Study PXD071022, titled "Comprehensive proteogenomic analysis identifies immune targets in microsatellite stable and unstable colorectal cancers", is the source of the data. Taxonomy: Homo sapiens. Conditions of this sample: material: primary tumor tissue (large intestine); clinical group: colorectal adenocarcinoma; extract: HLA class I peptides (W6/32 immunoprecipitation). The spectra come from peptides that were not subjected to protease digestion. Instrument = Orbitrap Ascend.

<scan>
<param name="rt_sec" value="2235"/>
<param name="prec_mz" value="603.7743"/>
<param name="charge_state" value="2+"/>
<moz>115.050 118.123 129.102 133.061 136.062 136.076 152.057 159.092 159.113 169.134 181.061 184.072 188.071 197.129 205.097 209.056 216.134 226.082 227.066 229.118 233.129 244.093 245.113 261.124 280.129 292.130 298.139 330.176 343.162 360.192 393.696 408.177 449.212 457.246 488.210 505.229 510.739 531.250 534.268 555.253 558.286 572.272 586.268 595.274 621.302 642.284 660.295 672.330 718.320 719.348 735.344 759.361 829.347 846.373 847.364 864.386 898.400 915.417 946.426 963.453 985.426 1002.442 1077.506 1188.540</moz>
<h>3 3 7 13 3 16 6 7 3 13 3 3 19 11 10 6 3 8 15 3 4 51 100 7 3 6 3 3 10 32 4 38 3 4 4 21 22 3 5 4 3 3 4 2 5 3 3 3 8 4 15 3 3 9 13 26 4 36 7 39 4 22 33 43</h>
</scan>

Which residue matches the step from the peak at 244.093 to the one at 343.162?
With a residue mass of 99.068, valine (V) matches the gap of 99.069.

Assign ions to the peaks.
Imm-W (159.092), y1 (205.097), b2-18 (226.082), b2-17 (227.066), b2 (244.093), y2 (292.130), int(NSK) (330.176), b3 (343.162), y4 (534.268), y5 (621.302), y6-17 (718.320), y6 (735.344), y7-18 (846.373), y7-17 (847.364), y7 (864.386), b8 (915.417), y8-17 (946.426), y8 (963.453), b9-17 (985.426), b9 (1002.442)

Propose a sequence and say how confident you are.
1) DQVENSKNSW	99%

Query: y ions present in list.
y1, y2, y4, y5, y6, y7 and y8.

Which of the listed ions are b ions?
b2, b3, b8 and b9.

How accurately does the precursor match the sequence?
The mass error is +2.3 ppm, as the calculated m/z is 603.7729.

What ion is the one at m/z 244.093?
m/z: 244.093 | Ion: b2 | Description: the first 2 residues (DQ), charge 1+